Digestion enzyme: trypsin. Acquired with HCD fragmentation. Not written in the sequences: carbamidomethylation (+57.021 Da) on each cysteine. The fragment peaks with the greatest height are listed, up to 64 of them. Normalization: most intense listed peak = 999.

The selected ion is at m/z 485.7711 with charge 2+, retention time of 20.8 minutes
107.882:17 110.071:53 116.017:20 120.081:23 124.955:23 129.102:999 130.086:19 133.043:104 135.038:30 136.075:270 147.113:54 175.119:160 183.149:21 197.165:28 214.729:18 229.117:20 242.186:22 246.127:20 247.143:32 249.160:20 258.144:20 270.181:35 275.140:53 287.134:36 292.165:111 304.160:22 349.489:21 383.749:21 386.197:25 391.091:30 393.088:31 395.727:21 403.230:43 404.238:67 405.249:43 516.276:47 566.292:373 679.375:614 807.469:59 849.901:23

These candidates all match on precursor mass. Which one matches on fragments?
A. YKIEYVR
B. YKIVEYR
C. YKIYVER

C, YKIYVER. Matched fragment ions of the b and y series: 7 for A, 7 for B and 9 for C.

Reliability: 0.99
Identified fragments: Imm-Y (136.08); y(1) (175.12); int VE (229.12); int KI (242.19); b(2)-NH3 (275.14); y(2)-NH3 (287.13); b(2) (292.17); y(2) (304.16); y(3)-NH3 (386.20); y(6)-NH3(2+) (395.73); y(3) (403.23); y(6)(2+) (404.24); b(3) (405.25); y(4) (566.29); y(5) (679.38); y(6) (807.47)